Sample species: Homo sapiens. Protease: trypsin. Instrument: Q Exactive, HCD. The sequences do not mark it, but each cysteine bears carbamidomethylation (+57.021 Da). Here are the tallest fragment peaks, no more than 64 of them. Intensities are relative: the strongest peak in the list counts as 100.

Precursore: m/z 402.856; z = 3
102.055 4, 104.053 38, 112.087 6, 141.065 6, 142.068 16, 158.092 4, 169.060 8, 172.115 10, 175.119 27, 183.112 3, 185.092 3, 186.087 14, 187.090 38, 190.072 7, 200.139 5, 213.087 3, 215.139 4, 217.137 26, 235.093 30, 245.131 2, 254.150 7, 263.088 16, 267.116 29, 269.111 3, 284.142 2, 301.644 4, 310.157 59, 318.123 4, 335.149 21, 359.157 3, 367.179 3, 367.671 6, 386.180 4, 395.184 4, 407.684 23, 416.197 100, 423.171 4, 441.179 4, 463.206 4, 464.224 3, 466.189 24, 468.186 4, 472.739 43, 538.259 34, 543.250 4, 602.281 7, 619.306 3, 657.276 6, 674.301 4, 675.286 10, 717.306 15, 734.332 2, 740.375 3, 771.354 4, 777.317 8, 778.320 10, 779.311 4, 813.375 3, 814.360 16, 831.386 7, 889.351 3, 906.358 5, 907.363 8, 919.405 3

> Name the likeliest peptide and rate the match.
MMIPDCQRR
Confidence in the match: near certain, 99%
Runners-up: nothing close

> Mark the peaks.
104.053 immonium M, 112.087 immonium R-NH3, 158.092 y1-NH3, 175.119 y1, 185.092 int PD-CO, 213.087 int PD, 217.137 int MI-CO, 235.093 a2, 245.131 int MI, 263.088 b2, 301.644 y4-NH3++, 310.157 y4++, 359.157 y5-NH3++, 367.671 y5++, 407.684 y6-NH3++, 416.197 y6++, 464.224 y7-NH3++, 472.739 y7++, 538.259 y8++, 602.281 y4-NH3, 619.306 y4, 657.276 int PDCQR, 717.306 y5-NH3, 734.332 y5, 813.375 y6-H2O, 814.360 y6-NH3, 831.386 y6

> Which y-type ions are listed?
y1, y4, y5, y6, y7 and y8.

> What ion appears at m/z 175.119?
Peak at m/z 175.119, assigned y1: the last residue (R), charge 1+.

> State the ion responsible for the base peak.
That peak, m/z 416.197, is y6++: the last 6 residues (PDCQRR), charge 2+.